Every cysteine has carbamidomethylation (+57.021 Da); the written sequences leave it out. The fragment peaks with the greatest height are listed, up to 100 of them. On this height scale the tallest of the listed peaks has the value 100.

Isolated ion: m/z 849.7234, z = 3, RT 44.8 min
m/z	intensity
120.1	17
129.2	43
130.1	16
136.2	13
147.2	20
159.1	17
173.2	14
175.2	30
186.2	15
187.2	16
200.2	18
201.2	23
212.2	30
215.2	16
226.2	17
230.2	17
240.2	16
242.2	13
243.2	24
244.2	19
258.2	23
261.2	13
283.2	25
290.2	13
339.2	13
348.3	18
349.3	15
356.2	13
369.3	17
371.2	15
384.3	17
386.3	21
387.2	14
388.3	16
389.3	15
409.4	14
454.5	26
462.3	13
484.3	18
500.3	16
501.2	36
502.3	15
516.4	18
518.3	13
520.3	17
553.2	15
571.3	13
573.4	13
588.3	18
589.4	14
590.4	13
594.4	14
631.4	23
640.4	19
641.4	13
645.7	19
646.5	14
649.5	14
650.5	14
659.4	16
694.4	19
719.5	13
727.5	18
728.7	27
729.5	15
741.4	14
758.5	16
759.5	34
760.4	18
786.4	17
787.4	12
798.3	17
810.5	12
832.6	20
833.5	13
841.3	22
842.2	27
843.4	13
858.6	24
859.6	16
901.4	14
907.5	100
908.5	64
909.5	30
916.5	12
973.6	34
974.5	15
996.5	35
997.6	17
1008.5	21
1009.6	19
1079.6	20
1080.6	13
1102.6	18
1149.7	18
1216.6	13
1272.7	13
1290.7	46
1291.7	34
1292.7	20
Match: IEAGEPQCDSAVPNATPCQIAYR (99%)
Modified residues: only the fixed ones
Precursor mass error: -1.8 ppm
Source protein: Uncharacterized protein (A0A913YK56)
Residues: 631-653
Measured neutral mass: 2546.148 Da
Peak annotations:
175.2: y1
409.4: y3
650.5: y5
810.5: y6
907.5: y7
454.5: y7^2
1008.5: y8
1079.6: y9
1290.7: y11
243.2: b2
371.2: b4
500.3: b5
215.2: a2
136.2: Imm-Y
908.5: y7+i
1080.6: y9+i
1291.7: y11+i

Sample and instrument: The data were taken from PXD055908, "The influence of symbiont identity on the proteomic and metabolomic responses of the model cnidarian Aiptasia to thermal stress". Sample source (organism): Exaiptasia diaphana. Sample details: material: host tissue fraction (symbionts removed). Peptides were generated by digestion with trypsin. Instrument and fragmentation method: Orbitrap Fusion Lumos, HCD. MS2 resolution: low (0.5 m/z tolerance).